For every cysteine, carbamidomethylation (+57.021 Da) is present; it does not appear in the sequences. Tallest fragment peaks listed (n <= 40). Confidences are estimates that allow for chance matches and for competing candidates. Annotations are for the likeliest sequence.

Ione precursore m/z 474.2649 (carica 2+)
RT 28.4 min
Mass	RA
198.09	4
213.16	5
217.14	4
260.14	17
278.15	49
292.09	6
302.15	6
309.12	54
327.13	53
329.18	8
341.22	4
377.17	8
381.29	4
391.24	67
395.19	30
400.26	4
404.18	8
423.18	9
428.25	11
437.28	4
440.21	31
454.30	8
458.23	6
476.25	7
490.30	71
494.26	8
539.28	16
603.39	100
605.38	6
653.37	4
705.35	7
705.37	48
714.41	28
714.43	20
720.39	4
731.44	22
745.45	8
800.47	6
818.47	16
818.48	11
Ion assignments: 278.15 (y2); 391.24 (y3); 490.30 (y4); 603.39 (y5); 731.44 (y6); 818.48 (y7); 458.23 (b4); 260.14 (y2-H2O); 714.41 (y6-NH3); 800.47 (y7-H2O); 327.13 (b3-H2O); 440.21 (b4-H2O); 539.28 (b5-H2O); 213.16 (int(LV)); 329.18 (int(SQL)); 428.25 (int(SQLV)); 454.30 (int(QLVI))
Candidate peptides: {"ESQLVIMK": "99%"}
Mods: none | Formula: C41H74N10O13S | Calculated monoisotopic mass: 946.5158 Da | Mass error: -0.5 ppm | Share of listed intensity explained: 65% | Cleavages seen: 6 of 7 | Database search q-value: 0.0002 | Source protein: Probable cytosol aminopeptidase (pepA, Q9A7M9) | Observed mass: 946.515 Da | Residues the ladder does not order: M7-K8

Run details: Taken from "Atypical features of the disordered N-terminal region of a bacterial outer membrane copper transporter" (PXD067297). Sample organism: Caulobacter vibrioides NA1000. Recorded for this sample: strain: NA1000; medium: PYE. The proteins had been digested by trypsin. The spectra were recorded on timsTOF Pro.